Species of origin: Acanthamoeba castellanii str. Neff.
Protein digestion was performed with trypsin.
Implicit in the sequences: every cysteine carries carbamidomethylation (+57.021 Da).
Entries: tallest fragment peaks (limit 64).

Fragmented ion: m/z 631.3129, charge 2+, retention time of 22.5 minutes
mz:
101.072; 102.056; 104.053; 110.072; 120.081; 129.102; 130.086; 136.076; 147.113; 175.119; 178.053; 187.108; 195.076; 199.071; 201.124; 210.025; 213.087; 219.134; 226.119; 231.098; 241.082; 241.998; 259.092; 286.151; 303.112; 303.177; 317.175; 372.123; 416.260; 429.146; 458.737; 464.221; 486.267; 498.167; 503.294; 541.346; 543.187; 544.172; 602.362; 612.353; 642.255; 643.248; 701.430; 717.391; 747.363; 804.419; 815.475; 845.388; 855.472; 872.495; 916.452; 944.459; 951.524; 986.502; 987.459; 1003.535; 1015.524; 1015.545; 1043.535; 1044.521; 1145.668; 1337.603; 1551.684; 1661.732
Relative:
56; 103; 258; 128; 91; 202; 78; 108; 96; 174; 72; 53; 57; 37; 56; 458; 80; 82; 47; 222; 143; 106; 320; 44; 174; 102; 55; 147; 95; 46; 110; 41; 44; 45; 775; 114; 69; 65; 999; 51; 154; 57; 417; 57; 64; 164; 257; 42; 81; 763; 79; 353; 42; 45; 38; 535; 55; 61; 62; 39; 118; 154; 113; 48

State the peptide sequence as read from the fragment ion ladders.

At charge 2+, a precursor m/z of 631.3129 gives a neutral mass of 1260.611 Da.

y series read C-terminus first; origin at water plus a proton (19.018):
y1 175.119: +156.101 = R
y2 303.177: +128.058 = Q
y3 416.260: +113.083 = L/I
y4 503.294: +87.034 = S
y5 602.362: +99.068 = V
y6 701.430: +99.068 = V
y7 815.475: +114.045 = N
y8 872.495: +57.020 = G
y9 1003.535: +131.040 = M
Intact peptide (MH+) less the final y ion: 258.08 = tentatively E + E

Result: [gap 258.08]MGNVVSLQR, incomplete where a mass is shown. L = Leu or Ile.

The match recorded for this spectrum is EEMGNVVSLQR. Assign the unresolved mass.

The gap of 258.08 is EE, calculated 258.085.
Total: 1260.613 Da calculated, 1260.611 Da from the precursor.

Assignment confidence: confident, 99%
Peak annotations: immonium Q = 101.072 | a1 = 102.056 | immonium M = 104.053 | y1 = 175.119 | int. VS = 187.108 | int. SL = 201.124 | a2 = 231.098 | b2-H2O = 241.082 | b2 = 259.092 | y2-NH3 = 286.151 | int. MGN = 303.112 | y2 = 303.177 | b3-H2O = 372.123 | y3 = 416.260 | b4-H2O = 429.146 | y4-NH3 = 486.267 | y4 = 503.294 | b5-H2O = 543.187 | b5-NH3 = 544.172 | y5 = 602.362 | b6-H2O = 642.255 | y6 = 701.430 | y7 = 815.475 | y8-NH3 = 855.472 | y8 = 872.495 | y9-NH3 = 986.502 | y9 = 1003.535